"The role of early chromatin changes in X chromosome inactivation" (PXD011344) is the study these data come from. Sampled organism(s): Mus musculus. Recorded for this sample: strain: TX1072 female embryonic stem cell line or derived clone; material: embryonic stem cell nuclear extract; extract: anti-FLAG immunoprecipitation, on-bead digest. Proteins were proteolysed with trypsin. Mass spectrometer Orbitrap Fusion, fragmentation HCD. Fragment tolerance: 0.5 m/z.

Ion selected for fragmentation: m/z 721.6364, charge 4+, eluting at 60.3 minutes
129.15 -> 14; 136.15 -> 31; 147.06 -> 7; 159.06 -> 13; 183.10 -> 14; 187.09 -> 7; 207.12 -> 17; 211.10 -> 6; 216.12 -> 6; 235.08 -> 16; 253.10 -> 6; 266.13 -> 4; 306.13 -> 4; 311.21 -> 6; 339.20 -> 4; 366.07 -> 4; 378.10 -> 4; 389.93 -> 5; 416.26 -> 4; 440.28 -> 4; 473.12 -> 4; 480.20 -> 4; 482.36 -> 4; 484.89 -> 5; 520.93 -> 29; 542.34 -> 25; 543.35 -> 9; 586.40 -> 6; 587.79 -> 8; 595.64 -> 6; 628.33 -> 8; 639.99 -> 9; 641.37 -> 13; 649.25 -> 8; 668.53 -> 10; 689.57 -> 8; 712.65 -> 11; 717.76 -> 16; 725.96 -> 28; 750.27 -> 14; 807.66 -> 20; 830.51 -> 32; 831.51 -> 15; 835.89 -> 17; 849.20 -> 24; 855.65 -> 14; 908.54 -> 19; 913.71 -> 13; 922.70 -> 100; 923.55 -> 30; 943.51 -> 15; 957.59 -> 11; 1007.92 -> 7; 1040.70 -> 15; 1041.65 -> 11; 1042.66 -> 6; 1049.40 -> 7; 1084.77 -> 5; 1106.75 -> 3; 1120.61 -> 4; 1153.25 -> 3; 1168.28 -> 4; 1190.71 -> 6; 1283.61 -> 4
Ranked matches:
  LRLEEVGAERAPEYTEPLGGLQQSLK (prob. 90%)
Chemical formula: C126H207N35O42
Theoretical neutral mass: 2882.5138 Da
Backbone bonds with an ion: 8 of 25
Precursor neutral mass: 2882.516 Da
Fragment ions: 147.06 = y1, 830.51 = y8, 943.51 = y9, 1040.70 = y10, 520.93 = y10++, 641.37 = b5, 725.96 = b13++, 807.66 = b14++, 922.70 = b16++, 1084.77 = b20++, 129.15 = y1-H2O, 586.40 = y5-NH3, 253.10 = b2-NH3, 849.20 = b15-H2O++, 136.15 = imm Y, 831.51 = y8 M+1, 1041.65 = y10 M+1